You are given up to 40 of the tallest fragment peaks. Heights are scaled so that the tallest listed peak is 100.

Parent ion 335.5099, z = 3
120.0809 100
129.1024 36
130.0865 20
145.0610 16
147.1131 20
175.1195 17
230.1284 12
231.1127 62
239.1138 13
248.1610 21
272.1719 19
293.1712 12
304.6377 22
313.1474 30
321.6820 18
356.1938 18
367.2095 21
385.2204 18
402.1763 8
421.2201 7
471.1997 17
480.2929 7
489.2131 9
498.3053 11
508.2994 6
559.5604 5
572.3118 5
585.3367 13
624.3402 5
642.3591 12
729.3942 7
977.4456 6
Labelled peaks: y(1) +K (147.1131); y(2) +T (248.1610); y(3) +H (385.2204); y(4) +L (498.3053); y(5) +S (585.3367); y(5)++ (293.1712); y(6) +G (642.3591); y(6)++ (321.6820); y(7) +S (729.3942); y(1)-H2O (129.1024); y(1)-NH3 (130.0865); y(3)-H2O (367.2095); y(4)-H2O (480.2929); y(7)-H2O++ (356.1938); b(4)-H2O (402.1763); b(5)-H2O (489.2131); int(SG) (145.0610); int(HT) (239.1138); immonium F (120.0809)
Sequence: QFSGSLHTK (99%)
Modified residues: none
Monoisotopic mass: 1003.5087 Da
Share of listed intensity explained: 64%
Bonds covered: 7 of 8
Protein match: Regulator of nonsense transcripts 1 (UPF1, Q92900)
Residues: 819-827
Cleavage: one end was not made by the enzyme
Order not fixed by the main ion series: Q1-F2

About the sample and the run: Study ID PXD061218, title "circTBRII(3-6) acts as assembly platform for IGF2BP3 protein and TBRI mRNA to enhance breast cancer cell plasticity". Derived from Homo sapiens. Conditions of this sample: strain: MDA-MB-231; material: cell lysate; extract: RNA pull-down with biotinylated antisense probe, on-bead tryptic digest. The protease used was trypsin. Instrument = Orbitrap Exploris 480; fragmentation = HCD.